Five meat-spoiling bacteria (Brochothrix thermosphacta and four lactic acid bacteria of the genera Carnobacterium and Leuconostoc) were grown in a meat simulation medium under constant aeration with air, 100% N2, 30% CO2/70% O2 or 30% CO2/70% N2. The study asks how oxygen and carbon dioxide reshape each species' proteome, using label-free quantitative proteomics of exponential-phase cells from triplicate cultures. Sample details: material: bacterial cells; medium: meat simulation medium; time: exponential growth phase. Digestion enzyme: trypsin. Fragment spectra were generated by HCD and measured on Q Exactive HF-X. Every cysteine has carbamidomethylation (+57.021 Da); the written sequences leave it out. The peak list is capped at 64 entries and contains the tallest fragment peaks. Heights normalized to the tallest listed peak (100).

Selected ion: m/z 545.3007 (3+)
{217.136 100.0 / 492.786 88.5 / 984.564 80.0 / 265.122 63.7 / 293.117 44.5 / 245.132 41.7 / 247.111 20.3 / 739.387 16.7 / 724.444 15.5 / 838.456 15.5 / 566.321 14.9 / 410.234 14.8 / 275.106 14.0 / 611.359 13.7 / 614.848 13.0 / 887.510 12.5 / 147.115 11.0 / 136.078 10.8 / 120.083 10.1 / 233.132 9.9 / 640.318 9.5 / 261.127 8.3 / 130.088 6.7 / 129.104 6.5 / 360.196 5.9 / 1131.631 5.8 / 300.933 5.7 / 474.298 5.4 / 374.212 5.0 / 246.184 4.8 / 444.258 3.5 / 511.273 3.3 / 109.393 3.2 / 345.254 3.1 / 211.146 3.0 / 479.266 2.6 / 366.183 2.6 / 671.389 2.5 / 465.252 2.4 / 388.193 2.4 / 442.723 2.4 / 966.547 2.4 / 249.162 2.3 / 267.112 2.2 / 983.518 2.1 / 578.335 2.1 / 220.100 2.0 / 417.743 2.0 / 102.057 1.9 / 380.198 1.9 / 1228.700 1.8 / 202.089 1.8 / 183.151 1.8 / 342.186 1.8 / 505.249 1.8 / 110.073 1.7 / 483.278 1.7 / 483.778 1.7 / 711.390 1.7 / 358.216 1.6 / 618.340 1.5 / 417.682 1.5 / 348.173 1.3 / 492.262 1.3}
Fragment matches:
217.136: int. PF-CO
492.786: y(8)++
984.564: y(8)
265.122: a(2)
293.117: b(2)
245.132: int. PF
739.387: int. PYLHEV
724.444: y(6)
566.321: y(9)++
410.234: y(10)+++
275.106: b(2)-H2O
611.359: y(5)
614.848: y(10)++
887.510: y(7)
147.115: y(1)
136.078: Y immonium
120.083: F immonium
233.132: int. PY-CO
640.318: int. PYLHE
261.127: int. PY
130.088: y(1)-NH3
129.104: y(1)-H2O
1131.631: y(9)
474.298: y(4)
374.212: int. YIP
246.184: y(2)
444.258: y(7)++
511.273: int. PYLH
345.254: y(3)
211.146: int. IP
479.266: int. LHEV
366.183: int. HEV
671.389: y(11)++
465.252: int. HEVV
388.193: b(3)-H2O
966.547: y(8)-H2O
267.112: int. HE
102.057: a(1)
380.198: int. LHE
183.151: int. IP-CO
342.186: int. PFP
505.249: int. PFPY
110.073: H immonium
483.778: y(8)-H2O++
358.216: int. IPF
618.340: int. PFPYL
348.173: int. HEV-H2O
Best match: EYIPFPYLHEVVK, probability 99%
Theoretical neutral mass: 1632.8552 Da; Error: +15.3 ppm; Specificity: one end was not made by the enzyme